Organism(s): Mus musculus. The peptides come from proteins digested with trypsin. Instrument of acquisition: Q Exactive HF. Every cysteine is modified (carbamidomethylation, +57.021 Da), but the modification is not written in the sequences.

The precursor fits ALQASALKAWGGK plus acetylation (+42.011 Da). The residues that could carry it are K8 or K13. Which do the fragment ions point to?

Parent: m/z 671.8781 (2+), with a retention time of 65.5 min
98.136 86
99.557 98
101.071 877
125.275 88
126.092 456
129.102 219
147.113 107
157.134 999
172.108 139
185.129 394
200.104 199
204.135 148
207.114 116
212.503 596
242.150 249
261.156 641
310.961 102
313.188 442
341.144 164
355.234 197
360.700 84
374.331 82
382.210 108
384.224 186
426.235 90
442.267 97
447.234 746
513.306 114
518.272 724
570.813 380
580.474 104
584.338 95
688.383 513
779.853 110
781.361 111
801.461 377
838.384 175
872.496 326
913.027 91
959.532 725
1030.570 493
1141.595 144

The ion evidence from y(3) at 261.156, y(4) at 447.234 and y(5) at 518.272 matches a modified K8 and not a modification on K13. The site is K8, and the peptide is written ALQASALK(+42.01)AWGGK.

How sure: secure, 99%
Labelled peaks: y(1) = 147.113, y(2) = 204.135, y(3) = 261.156, y(4) = 447.234, y(5) = 518.272, y(6) = 688.383, y(7) = 801.461, y(8) = 872.496, y(9) = 959.532, y(10) = 1030.570, b(2) = 185.129, b(3) = 313.188, b(4) = 384.224, y(1)-H2O = 129.102, y(11)-NH3 = 1141.595, y(11)-H2O(2+) = 570.813, a(2) = 157.134, QA-CO internal = 172.108, QA internal = 200.104, LQ internal = 242.150, ALK(+42.01) internal = 355.234, SALK(+42.01) internal = 442.267, imm(Q) = 101.071, imm(K(ac)-NH3) = 126.092